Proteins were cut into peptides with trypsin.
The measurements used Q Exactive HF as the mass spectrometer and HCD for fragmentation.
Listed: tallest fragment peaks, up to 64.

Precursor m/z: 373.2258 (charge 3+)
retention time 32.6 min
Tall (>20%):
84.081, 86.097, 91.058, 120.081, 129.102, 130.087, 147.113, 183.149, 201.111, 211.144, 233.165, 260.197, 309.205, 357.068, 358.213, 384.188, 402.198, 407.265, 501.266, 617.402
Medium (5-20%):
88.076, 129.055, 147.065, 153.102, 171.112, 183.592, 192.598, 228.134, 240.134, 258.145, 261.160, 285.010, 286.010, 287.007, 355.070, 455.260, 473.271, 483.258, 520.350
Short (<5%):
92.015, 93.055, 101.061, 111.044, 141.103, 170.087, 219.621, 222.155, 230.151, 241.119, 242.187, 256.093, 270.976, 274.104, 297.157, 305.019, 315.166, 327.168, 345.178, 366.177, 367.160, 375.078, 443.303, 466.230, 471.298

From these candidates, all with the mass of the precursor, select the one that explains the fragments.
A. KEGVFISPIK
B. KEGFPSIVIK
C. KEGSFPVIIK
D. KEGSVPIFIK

The answer is KEGSVPIFIK, option D.

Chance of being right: 99%
Fragment matches:
147.113,y1
260.197,y2
407.265,y3
520.350,y4
617.402,y5
309.205,y5^2+
258.145,b2
315.166,b3
402.198,b4
501.266,b5
129.102,y1-H2O
130.087,y1-NH3
242.187,y2-H2O
240.134,b2-H2O
241.119,b2-NH3
297.157,b3-H2O
384.188,b4-H2O
192.598,b4-H2O^2+
483.258,b5-H2O
230.151,a2
473.271,a5
256.093,EGS-H2O internal
274.104,EGS internal
358.213,PIF internal
471.298,PIFI internal
84.081,K-NH3 immonium
86.097,L/I immonium
120.081,F immonium